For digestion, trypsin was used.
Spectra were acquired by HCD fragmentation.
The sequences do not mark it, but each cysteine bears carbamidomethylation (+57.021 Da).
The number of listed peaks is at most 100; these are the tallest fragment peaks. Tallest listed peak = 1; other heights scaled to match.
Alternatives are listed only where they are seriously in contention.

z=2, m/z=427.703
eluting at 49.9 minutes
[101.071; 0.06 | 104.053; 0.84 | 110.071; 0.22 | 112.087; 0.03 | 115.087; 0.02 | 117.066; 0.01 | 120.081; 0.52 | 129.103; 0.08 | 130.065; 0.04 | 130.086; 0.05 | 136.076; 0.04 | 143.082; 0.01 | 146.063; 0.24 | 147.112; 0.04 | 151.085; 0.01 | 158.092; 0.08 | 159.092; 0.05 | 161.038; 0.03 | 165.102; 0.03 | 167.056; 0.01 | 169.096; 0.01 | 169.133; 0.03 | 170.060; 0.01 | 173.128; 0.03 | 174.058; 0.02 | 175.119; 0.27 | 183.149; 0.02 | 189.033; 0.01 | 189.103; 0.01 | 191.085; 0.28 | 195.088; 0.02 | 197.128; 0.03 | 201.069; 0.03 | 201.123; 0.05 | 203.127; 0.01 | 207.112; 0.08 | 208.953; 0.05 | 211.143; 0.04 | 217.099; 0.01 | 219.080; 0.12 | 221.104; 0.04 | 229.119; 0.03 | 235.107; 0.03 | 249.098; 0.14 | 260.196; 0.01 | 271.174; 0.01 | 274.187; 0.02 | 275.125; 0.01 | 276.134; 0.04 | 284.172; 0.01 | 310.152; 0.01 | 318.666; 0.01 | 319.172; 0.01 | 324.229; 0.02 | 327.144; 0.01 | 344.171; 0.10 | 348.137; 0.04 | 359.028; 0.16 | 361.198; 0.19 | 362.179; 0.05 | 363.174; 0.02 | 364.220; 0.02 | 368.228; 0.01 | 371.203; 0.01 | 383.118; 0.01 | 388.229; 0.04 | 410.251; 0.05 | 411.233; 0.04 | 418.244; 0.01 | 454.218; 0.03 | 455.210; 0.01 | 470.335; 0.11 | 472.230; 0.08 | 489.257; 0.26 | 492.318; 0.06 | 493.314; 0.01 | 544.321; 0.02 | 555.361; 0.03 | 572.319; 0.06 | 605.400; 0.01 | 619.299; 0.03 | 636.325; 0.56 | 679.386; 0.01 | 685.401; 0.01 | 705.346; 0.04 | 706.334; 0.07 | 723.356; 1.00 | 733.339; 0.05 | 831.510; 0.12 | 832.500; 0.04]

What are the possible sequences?
MSFQWR, probability 0.99

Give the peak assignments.
175.12 [y1]; 361.20 [y2]; 489.26 [y3]; 636.33 [y4]; 318.67 [y4++]; 723.36 [y5]; 362.18 [y5++]; 219.08 [b2]; 158.09 [y1-NH3]; 344.17 [y2-NH3]; 472.23 [y3-NH3]; 619.30 [y4-NH3]; 310.15 [y4-NH3++]; 705.35 [y5-H2O]; 706.33 [y5-NH3]; 201.07 [b2-H2O]; 348.14 [b3-H2O]; 191.09 [a2]; 207.11 [internal SF-CO]; 217.10 [internal SF-H2O]; 235.11 [internal SF]; 276.13 [internal FQ]; 101.07 [imm Q]; 104.05 [imm M]; 112.09 [imm R-NH3]; 120.08 [imm F]; 159.09 [imm W]

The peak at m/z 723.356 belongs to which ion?
At m/z 723.356: y5, corresponding to the last 5 residues (SFQWR), charge 1+.

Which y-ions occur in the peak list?
y1, y2, y3, y4 and y5.